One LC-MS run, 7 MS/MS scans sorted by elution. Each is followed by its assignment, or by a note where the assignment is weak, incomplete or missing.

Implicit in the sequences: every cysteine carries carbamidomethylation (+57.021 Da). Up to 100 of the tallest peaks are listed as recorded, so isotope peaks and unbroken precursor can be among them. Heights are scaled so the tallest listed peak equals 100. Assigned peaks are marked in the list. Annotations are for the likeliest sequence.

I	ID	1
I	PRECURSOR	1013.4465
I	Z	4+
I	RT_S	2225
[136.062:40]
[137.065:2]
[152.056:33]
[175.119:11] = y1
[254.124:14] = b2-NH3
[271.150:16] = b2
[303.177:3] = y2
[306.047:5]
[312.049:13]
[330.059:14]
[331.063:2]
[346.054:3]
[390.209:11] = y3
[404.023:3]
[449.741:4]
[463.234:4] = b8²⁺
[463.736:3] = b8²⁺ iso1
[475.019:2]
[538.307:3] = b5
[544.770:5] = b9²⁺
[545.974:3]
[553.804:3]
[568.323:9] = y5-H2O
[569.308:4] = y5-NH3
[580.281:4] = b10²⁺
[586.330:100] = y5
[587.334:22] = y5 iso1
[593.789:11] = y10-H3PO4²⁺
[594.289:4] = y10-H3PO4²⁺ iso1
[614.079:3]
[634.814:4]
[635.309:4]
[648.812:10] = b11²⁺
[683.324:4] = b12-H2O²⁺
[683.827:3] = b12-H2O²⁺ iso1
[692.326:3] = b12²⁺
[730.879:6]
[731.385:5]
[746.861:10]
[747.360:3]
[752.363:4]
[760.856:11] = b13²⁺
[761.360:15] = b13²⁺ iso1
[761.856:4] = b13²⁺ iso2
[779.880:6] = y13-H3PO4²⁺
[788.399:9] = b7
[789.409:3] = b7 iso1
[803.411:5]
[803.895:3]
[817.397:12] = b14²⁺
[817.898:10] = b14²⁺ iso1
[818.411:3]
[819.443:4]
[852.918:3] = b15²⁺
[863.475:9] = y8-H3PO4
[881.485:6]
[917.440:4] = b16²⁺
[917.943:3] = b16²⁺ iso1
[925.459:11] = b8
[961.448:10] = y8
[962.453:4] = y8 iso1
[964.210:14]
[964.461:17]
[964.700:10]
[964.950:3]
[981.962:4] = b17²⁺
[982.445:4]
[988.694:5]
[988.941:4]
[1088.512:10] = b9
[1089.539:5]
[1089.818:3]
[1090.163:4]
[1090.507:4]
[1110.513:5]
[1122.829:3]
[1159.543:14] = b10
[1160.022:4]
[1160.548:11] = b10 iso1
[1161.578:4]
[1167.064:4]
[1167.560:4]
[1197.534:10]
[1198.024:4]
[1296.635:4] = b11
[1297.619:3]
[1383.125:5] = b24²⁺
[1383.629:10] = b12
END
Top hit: NRPGLSYHYAHSHLAEEEGEDKEDS[+79.9663]RPPT[+79.9663]PVSQR picked at isotope +2
Estimated probability: 0.98
Mods: phosphorylation on S25 and phosphorylation on T29 | Molecular formula: C165H252N52O64P2 | Backbone bonds with an ion: 19 of 33 | Order taken from the database: N1-R2, P3-L5, S6-Y7, E18-D24, S25-R26, P27-T29, P30-V31

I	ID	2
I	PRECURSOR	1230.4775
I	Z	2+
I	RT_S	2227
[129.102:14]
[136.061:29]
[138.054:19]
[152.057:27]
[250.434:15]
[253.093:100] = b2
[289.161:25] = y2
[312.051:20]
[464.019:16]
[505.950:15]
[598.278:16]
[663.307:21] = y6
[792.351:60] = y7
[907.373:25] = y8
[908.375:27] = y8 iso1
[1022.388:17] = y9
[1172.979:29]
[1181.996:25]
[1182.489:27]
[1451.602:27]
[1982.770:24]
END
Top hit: HDKFS[+79.9663]GEEGEIEDDESGTENR
Estimated probability: 0.90
Mods: phosphorylation on S5 | Molecular formula: C95H143N28O47P | Backbone bonds with an ion: 6 of 20 | Peptide ends: one end was not made by the enzyme | Order taken from the database: H1-D2, K3-E12, S16-E19, N20-R21

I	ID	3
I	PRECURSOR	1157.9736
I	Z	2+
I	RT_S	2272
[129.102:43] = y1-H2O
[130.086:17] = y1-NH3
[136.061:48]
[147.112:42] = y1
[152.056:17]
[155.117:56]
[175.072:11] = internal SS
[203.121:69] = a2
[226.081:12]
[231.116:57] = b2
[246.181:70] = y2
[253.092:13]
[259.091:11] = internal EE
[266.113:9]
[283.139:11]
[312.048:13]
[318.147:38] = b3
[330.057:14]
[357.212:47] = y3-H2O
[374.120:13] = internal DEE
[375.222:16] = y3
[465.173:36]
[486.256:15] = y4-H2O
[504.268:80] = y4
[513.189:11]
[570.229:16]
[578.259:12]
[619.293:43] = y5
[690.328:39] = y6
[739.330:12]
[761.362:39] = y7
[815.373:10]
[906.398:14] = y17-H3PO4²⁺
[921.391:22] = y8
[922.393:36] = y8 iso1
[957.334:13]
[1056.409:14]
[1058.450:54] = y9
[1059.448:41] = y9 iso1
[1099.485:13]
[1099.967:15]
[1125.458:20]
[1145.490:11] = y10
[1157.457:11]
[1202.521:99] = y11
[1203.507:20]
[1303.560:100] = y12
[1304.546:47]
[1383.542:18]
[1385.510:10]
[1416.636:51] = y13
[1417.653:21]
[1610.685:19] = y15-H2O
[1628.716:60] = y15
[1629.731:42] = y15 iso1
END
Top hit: VMSSS[+79.9663]NPDLTGSHCAADEEVK picked at isotope +1
Estimated probability: 0.75
Could also be: VMSS[+79.9663]SNPDLTGSHCAADEEVK picked at isotope +1 (0.20)
The peaks do not settle the modification site.

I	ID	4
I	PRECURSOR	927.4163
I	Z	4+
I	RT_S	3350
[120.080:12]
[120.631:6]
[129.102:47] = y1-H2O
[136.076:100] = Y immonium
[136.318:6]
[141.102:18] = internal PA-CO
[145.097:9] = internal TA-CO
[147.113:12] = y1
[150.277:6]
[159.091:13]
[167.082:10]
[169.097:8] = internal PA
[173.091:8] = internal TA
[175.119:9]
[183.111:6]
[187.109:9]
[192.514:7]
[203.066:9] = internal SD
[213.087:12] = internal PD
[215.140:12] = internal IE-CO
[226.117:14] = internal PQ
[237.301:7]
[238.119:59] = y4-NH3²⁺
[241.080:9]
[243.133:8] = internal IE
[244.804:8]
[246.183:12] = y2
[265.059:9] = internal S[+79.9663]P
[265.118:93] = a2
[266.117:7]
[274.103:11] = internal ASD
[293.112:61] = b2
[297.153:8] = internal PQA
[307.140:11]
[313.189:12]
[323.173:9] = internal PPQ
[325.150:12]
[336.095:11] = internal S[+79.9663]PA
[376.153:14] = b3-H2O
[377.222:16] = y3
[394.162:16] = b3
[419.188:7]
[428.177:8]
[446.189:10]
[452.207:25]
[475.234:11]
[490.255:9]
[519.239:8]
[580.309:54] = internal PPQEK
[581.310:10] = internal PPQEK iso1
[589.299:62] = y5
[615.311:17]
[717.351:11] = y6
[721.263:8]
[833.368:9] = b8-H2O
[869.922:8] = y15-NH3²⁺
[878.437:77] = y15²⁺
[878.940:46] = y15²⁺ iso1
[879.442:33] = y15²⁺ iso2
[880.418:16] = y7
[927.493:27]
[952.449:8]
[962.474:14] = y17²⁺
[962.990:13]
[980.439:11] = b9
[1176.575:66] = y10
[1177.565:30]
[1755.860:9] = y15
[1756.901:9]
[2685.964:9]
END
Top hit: YETASDAIEVIS[+79.9663]PASS[+79.9663]PAPPQEKPQAYQPDMVK picked at isotope +2
Estimated probability: 0.55
Could also be: YETASDAIEVIS[+79.9663]PAS[+79.9663]SPAPPQEKPQAYQPDMVK picked at isotope +2 (0.15); YETAS[+79.9663]DAIEVIS[+79.9663]PASSPAPPQEKPQAYQPDMVK picked at isotope +2 (0.05); YETASDAIEVISPAS[+79.9663]S[+79.9663]PAPPQEKPQAYQPDMVK picked at isotope +2 (0.05)
The peaks do not settle the modification site.

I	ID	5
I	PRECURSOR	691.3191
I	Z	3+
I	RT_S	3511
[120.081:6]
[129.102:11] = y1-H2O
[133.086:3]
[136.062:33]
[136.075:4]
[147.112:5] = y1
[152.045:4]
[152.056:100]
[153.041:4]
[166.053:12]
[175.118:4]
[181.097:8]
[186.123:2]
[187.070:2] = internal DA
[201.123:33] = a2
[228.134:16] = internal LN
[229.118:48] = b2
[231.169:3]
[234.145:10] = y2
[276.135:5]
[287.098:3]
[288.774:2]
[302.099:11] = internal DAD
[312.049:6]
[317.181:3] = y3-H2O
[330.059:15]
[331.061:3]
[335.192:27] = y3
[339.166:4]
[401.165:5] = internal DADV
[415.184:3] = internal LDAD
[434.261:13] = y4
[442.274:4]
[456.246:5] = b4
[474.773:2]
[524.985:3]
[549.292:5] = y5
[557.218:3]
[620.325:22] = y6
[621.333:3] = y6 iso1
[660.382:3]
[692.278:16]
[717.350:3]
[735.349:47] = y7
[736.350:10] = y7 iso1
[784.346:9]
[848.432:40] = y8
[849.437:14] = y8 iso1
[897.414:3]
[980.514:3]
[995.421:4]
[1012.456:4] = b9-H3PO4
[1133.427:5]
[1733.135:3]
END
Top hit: VELNVS[+79.9663]CNNLLDADVTSK picked at isotope +1
Estimated probability: 0.99
Mods: phosphorylation on S6 | Molecular formula: C82H140N23O35PS | Backbone bonds with an ion: 10 of 17 | Order taken from the database: V1-E2, L3-N4, V5-L10

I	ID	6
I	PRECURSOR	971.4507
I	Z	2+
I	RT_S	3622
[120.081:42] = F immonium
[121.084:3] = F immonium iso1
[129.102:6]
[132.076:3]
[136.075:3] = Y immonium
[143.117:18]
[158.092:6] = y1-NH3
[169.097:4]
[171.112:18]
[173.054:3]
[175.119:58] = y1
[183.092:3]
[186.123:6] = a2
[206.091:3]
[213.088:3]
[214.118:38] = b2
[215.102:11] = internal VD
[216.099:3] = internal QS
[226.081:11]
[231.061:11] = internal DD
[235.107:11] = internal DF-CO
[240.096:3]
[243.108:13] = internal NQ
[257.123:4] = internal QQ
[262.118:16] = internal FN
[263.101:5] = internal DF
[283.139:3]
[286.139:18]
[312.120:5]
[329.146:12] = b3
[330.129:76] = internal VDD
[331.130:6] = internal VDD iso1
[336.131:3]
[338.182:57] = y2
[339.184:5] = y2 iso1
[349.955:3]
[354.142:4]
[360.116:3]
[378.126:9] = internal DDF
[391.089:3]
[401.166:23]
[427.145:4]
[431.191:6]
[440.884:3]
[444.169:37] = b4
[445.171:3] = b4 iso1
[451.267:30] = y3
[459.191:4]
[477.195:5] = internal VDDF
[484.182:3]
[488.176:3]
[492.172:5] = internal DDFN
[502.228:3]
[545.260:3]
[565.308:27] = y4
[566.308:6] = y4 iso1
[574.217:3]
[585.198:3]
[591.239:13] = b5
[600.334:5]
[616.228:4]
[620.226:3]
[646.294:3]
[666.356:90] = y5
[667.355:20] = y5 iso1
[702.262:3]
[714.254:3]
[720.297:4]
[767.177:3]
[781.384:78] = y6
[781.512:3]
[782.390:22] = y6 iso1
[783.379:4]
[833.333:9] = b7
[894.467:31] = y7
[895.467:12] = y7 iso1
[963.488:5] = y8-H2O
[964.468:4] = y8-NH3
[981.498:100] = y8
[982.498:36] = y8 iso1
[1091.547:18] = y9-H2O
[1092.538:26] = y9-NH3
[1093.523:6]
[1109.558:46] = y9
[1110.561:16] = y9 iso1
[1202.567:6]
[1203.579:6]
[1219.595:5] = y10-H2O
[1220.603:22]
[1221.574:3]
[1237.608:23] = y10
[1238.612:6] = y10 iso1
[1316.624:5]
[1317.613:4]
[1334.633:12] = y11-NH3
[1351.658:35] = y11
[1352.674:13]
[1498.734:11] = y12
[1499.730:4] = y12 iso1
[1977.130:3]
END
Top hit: [+43.0058]-AVDDFNQQSLDTNLYR
Estimated probability: 0.85
Mods: carbamylation on the N-terminus | Molecular formula: C82H124N24O31 | Backbone bonds with an ion: 14 of 15 | Order taken from the database: A1-V2

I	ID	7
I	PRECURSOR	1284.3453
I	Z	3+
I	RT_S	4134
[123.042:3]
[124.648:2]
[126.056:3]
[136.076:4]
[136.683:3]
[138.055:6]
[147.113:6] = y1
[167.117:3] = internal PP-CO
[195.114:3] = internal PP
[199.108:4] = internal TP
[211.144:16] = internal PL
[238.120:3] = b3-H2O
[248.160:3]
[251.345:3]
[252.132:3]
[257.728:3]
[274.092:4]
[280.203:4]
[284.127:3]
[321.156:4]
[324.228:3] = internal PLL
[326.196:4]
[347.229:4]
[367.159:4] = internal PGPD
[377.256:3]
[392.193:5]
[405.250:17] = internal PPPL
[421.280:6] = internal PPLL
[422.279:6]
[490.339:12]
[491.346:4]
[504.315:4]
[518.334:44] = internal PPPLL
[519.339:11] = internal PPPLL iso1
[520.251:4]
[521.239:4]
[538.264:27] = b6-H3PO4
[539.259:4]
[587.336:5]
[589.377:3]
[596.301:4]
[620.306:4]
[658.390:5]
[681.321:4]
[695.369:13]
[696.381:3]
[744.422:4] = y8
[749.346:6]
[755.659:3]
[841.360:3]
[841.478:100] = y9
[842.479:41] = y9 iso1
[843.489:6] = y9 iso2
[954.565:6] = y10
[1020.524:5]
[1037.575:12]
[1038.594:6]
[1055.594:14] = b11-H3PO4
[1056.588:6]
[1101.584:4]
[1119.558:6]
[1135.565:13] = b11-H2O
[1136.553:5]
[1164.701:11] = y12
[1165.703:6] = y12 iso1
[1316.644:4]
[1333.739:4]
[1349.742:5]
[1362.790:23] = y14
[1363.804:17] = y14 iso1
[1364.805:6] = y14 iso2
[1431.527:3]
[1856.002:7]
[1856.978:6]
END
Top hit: ASPAT[+79.9663]QPPPLLPPSTPGPDATVVGSAPTPLLPPSATAAVK picked at isotope +2
Estimated probability: 0.20
Could also be: AS[+79.9663]PATQPPPLLPPSTPGPDATVVGSAPTPLLPPSATAAVK picked at isotope +2 (0.20); ASPATQPPPLLPPSTPGPDATVVGS[+79.9663]APTPLLPPSATAAVK picked at isotope +2 (0.10)
The peaks do not settle the modification site.

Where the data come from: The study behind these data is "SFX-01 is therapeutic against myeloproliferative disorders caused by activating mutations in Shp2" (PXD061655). The analysed material came from Mus musculus. Experimental condition: material: CD11b+ myeloid bone marrow cells; genotype: Ptpn11 D61G heterozygous; time: 2 h; medium: serum-free medium; extract: TiO2-enriched phosphopeptides. Proteolysis: trypsin. The spectra were recorded on Q Exactive.